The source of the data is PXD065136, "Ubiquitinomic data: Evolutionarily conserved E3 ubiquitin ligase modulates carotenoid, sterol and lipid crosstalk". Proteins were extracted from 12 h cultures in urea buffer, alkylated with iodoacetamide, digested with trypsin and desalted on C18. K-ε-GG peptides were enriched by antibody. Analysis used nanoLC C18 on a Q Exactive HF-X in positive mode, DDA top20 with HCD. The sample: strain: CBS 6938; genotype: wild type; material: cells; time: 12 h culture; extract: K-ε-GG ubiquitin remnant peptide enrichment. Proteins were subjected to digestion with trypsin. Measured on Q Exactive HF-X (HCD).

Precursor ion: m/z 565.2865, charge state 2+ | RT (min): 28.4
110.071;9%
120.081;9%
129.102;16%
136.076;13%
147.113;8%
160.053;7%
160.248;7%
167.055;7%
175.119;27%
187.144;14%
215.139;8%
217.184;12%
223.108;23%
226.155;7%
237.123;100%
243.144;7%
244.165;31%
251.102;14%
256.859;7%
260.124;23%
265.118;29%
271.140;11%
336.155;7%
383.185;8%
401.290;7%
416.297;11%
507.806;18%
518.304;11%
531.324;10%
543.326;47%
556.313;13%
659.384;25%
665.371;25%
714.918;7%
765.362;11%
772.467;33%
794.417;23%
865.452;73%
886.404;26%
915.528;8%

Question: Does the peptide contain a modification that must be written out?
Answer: Yes, a diglycine remnant of ubiquitin on K7.

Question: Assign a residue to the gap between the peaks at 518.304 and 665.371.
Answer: The step is 147.067; phenylalanine (F) has residue mass 147.068 and matches it.

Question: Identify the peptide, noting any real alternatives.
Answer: TYAEFTK[GG]R (secure)

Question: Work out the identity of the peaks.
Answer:
mz,ion
120.081,F immonium
136.076,Y immonium
175.119,y1
237.123,a2
265.118,b2
336.155,b3
518.304,y3
665.371,y4
794.417,y5
865.452,y6

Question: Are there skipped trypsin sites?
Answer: No.

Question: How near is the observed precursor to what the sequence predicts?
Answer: Theoretical m/z 565.2855; mass error +1.8 ppm.

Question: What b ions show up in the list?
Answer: b2 and b3.

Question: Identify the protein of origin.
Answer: Methylenetetrahydrofolate dehydrogenase (Nad ) (A0A0F7SYS6), residues 50 to 57.